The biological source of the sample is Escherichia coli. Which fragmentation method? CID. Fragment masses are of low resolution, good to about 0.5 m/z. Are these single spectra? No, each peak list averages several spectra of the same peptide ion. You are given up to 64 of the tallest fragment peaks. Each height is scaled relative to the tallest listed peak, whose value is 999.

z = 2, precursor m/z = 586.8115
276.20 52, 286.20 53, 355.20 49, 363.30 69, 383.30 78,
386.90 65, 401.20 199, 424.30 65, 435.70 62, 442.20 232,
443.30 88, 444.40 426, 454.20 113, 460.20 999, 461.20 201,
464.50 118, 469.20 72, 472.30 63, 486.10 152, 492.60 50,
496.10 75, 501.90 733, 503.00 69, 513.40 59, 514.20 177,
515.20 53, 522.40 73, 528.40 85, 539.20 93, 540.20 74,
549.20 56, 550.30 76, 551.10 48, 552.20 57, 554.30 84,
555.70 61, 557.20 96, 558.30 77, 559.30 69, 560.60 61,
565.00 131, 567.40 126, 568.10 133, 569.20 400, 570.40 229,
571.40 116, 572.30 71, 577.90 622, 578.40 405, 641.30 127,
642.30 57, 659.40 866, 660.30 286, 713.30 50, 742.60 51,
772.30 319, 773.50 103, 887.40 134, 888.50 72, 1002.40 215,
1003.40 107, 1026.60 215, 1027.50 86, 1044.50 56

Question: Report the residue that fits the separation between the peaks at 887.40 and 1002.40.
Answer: With a residue mass of 115.03, aspartate (D) matches the gap of 115.00.

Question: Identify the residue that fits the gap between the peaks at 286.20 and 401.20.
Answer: The spacing comes out at 115.00. That corresponds to aspartate (D), residue mass 115.03.

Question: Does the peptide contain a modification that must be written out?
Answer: No modifications to list.

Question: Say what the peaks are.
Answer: y4+ = 460.20; y6+ = 659.40; y9++ = 501.90; parent-H2O++ = 577.90; y8++ = 444.40; y7+ = 772.30; y6+ isotope = 660.30; y4-H2O+ = 442.20; y9+ = 1002.40; b10+ = 1026.60; y4+ isotope = 461.20; b4+ = 401.20; b5+ = 514.20; y8+ = 887.40; y6-H2O+ = 641.30; y9+ isotope = 1003.40; y4-H2O+ isotope = 443.30; b10+ isotope = 1027.50; b4-H2O+ = 383.30; b5-H2O+ = 496.10; y8+ isotope = 888.50; y3+ = 363.30; y7++ = 386.90; b3+ = 286.20; b5+ isotope = 515.20; y2+ = 276.20; b7+ = 713.30

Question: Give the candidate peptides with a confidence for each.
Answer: {"GLDDLAKPSEK": 0.99}

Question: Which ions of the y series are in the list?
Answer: y2, y3, y4, y6, y7, y8 and y9.

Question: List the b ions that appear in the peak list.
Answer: b3, b4, b5, b7 and b10.